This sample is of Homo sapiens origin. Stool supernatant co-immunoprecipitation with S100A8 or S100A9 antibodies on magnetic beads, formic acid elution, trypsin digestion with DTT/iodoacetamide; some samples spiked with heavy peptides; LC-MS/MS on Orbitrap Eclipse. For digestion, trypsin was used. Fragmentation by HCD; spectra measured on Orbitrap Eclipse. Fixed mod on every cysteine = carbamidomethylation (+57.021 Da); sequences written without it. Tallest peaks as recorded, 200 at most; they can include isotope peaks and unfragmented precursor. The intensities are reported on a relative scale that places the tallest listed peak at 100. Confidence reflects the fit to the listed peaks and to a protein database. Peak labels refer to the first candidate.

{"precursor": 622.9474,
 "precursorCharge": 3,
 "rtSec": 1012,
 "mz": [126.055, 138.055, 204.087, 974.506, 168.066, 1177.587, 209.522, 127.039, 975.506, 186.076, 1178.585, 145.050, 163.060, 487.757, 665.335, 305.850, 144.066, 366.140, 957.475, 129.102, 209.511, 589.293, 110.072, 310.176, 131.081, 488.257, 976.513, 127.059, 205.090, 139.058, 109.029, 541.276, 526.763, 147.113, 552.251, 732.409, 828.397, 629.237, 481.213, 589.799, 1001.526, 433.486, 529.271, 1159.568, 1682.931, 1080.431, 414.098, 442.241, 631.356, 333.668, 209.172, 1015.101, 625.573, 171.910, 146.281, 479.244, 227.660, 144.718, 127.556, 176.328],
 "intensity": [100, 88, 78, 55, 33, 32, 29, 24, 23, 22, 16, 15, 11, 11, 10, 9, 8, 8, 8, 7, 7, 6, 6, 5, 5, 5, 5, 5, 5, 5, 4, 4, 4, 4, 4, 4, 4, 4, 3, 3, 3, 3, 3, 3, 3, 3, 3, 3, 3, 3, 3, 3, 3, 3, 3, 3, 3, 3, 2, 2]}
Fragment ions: y1 +K at 147.113 | y2 +Y at 310.176 | y5 +HAI at 631.356 | y6 +T at 732.409 | b4 at 481.213 | b5 +A at 552.251 | b6 +I at 665.335 | b7 +Y at 828.397 | y1-H2O at 129.102 | HexNAc fragment at 138.055 | HexNAc fragment at 144.066 | HexNAc-2H2O at 168.066 | HexNAc-H2O at 186.076 | HexNAc at 204.087 | HexHexNAc at 366.140 | Y0 2+ at 487.757 | Y1 2+ at 589.293 | Y0 at 974.506 | Y1 at 1177.587 | H immonium at 110.072 | HexNAc fragment isotope at 139.058 | HexNAc isotope at 205.090 | Y0 2+ isotope at 488.257 | Y1 2+ isotope at 589.799 | Y0 isotope at 975.506 | Y0 2nd isotope at 976.513 | Y1 isotope at 1178.585
Likeliest peptide: N(HexNAc2Hex3)QTHAIYK
Estimated confidence: 90%
Cleavages seen: 6 of 7; Measured neutral mass: 1865.820 Da; Stretches of unproven order: N1-Q2